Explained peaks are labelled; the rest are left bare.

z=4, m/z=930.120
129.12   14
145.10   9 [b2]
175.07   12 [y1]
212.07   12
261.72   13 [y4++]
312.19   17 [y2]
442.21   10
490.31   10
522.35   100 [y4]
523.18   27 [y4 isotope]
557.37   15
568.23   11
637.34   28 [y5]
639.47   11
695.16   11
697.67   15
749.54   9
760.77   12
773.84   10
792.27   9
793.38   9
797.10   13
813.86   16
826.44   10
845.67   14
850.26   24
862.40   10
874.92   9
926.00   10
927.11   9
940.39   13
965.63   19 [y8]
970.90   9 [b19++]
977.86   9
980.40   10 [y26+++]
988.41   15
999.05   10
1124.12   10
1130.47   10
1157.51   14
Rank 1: SGSTTDDDKGSDKEDVMGDGS(ph)NDDDEDNVDPLHR
Posterior probability: 30%
Runners-up: SGSTTDDDKGS(ph)DKEDVMGDGSNDDDEDNVDPLHR - 30%; SGS(ph)TTDDDKGSDKEDVMGDGSNDDDEDNVDPLHR - 10%; SGST(ph)TDDDKGSDKEDVMGDGSNDDDEDNVDPLHR - 5%
The fragments leave the site open.

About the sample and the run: The sample was prepared from Saccharomyces cerevisiae. Cleaved with trypsin. MS/MS acquired on Orbitrap Fusion Lumos. Fragment tolerance: 0.5 m/z.